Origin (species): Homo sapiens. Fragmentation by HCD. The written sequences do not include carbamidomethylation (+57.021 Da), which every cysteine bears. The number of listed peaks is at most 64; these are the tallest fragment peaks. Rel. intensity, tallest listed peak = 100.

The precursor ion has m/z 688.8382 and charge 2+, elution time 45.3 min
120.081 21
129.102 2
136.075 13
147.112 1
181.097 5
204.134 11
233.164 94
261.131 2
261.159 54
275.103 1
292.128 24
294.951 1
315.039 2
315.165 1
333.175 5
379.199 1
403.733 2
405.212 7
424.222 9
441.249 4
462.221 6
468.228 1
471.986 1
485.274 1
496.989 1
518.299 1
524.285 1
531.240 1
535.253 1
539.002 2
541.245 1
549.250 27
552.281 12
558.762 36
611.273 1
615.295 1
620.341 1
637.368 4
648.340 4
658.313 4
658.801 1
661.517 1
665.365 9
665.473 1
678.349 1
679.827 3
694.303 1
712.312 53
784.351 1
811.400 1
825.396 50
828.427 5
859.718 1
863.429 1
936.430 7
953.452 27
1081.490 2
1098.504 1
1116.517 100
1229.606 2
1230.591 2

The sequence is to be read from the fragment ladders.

The precursor appears at m/z 688.8382 with charge 2+; its neutral mass is 1375.662 Da.

y-ion ladder, read starting at the C-terminus, from H2O plus a proton (19.018):
y1 147.112: +128.094 = K
y2 204.134: +57.022 = G
y3 333.175: +129.041 = E
y4 462.221: +129.046 = E
y5 549.250: +87.029 = S
y6 712.312: +163.062 = Y
y7 825.396: +113.084 = L/I
y8 953.452: +128.056 = Q
y9 1116.517: +163.065 = Y
y10 1229.606: +113.089 = L/I
The last y ion falls 147.06 short of MH+, which corresponds to F

Stepping through the b ions from the N-terminus, beginning from a proton (1.007):
b2 261.159: +260.152 = a gap (could be F + L/I, in either order)
b3 424.222: +163.063 = Y
b4 552.281: +128.059 = Q
b5 665.365: +113.084 = L/I
b6 828.427: +163.062 = Y

The assignment is FIYQLYSEEGK, and calculation gives its mass as 1375.666 Da. Caveat: nothing in these steps tells L from I.

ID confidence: 99%
Peak identities: 120.081 is Imm-F; 129.102 is y1-H2O; 136.075 is Imm-Y; 147.112 is y1; 204.134 is y2; 233.164 is a2; 261.159 is b2; 292.128 is int(YQ); 315.165 is y3-H2O; 333.175 is y3; 405.212 is int(IYQ); 424.222 is b3; 462.221 is y4; 468.228 is y8-H2O++; 518.299 is int(IYQL); 524.285 is a4; 531.240 is y5-H2O; 535.253 is b4-NH3; 549.250 is y5; 552.281 is b4; 558.762 is y9++; 637.368 is a5; 648.340 is b5-NH3; 665.365 is b5; 679.827 is precursor-H2O++; 694.303 is y6-H2O; 712.312 is y6; 811.400 is b6-NH3; 825.396 is y7; 828.427 is b6; 936.430 is y8-NH3; 953.452 is y8; 1098.504 is y9-H2O; 1116.517 is y9; 1229.606 is y10